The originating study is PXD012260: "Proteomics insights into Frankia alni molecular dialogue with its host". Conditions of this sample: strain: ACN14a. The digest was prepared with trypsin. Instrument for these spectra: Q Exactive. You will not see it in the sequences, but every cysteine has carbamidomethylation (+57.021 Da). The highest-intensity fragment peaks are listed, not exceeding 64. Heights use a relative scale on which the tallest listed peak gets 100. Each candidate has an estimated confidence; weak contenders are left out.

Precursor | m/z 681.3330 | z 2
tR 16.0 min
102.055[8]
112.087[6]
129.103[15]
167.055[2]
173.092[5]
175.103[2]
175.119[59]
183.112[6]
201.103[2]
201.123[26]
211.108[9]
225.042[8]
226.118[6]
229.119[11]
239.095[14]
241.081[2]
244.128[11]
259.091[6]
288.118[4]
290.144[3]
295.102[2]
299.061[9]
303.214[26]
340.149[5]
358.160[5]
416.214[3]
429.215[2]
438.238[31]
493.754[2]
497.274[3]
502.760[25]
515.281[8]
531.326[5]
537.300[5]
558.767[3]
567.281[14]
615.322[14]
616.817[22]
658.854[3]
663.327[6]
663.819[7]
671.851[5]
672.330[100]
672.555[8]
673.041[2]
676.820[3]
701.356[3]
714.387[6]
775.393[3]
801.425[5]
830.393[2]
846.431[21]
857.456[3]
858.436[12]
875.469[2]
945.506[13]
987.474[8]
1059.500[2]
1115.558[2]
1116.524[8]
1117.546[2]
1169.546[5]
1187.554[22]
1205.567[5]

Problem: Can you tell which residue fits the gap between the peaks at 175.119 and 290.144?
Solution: Measured gap 115.025 versus residue mass 115.027: a match to aspartate (D).

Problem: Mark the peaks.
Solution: 175.12: y(1) | 290.14: y(2) | 875.47: y(8) | 438.24: y(8) 2+ | 502.76: y(9) 2+ | 567.28: y(10) 2+ | 616.82: y(11) 2+ | 229.12: b(2) | 358.16: b(3) | 1187.55: b(11) | 615.32: y(5)-NH3 | 714.39: y(6)-NH3 | 801.43: y(7)-NH3 | 857.46: y(8)-H2O | 858.44: y(8)-NH3 | 493.75: y(9)-H2O 2+ | 1116.52: y(10)-NH3 | 558.77: y(10)-NH3 2+ | 211.11: b(2)-H2O | 340.15: b(3)-H2O | 1169.55: b(11)-H2O | 102.06: a(1) | 201.12: a(2) | 672.33: precursor-H2O 2+ | 226.12: int. GSV-H2O | 241.08: int. EE-H2O | 244.13: int. GSV | 259.09: int. EE | 112.09: immonium R-NH3

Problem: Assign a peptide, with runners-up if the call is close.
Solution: EVEEGSVSVRDR
Confidence: 90%

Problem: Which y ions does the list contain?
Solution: y1, y2, y8, y9, y10 and y11.

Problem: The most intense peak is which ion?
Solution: m/z 672.330 corresponds to precursor-H2O 2+, i.e. the whole peptide after loss of water.

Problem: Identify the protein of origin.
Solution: Threonine--tRNA ligase (thrS, Q0RTX6), residues 625 to 636.